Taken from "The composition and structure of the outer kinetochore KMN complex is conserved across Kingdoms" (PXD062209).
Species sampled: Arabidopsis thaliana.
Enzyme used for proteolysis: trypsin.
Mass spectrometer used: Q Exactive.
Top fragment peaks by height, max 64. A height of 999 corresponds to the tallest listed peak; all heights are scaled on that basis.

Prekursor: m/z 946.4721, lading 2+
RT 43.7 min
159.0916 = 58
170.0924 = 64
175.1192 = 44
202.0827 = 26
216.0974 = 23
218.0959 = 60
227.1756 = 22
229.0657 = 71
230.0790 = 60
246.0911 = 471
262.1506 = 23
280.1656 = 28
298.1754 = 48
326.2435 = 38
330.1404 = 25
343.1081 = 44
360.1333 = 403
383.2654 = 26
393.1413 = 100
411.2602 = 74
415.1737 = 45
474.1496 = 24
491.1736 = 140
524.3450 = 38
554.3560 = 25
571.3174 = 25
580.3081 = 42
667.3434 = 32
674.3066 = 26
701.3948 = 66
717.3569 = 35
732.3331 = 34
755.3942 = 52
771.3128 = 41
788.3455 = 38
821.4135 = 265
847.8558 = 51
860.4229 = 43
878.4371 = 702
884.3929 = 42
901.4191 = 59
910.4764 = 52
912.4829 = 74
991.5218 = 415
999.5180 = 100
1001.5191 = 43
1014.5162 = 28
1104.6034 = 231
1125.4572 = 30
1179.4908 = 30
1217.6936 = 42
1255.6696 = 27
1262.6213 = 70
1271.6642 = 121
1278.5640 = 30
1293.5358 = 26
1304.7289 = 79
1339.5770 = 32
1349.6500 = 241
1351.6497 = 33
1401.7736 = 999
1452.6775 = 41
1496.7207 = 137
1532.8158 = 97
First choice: NMNMPSLIIGPGSGYNVK
Assignment confidence: 0.99
PTMs: none
Elemental formula: C82H134N22O25S2
Theoretical neutral mass: 1890.9332 Da
Precursor mass error: -1.9 ppm
Bond coverage: 11 of 17
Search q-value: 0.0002
Matched peaks:
m/z 202.0827: internal GSG
m/z 218.0959: a2
m/z 227.1756: internal LI
m/z 229.0657: b2-NH3
m/z 246.0911: b2
m/z 280.1656: internal PSL-H2O
m/z 298.1754: internal PSL
m/z 343.1081: b3-NH3
m/z 360.1333: b3
m/z 411.2602: internal PSLI
m/z 474.1496: b4-NH3
m/z 491.1736: b4
m/z 524.3450: internal PSLII
m/z 580.3081: y5
m/z 667.3434: y6
m/z 701.3948: y14++
m/z 771.3128: b7-NH3
m/z 788.3455: b7
m/z 821.4135: y8
m/z 860.4229: y9-H2O
m/z 878.4371: y9
m/z 884.3929: b8-NH3
m/z 901.4191: b8
m/z 991.5218: y10
m/z 1014.5162: b9
m/z 1104.6034: y11
m/z 1217.6936: y12
m/z 1304.7289: y13
m/z 1351.6497: b14-H2O
m/z 1401.7736: y14
m/z 1532.8158: y15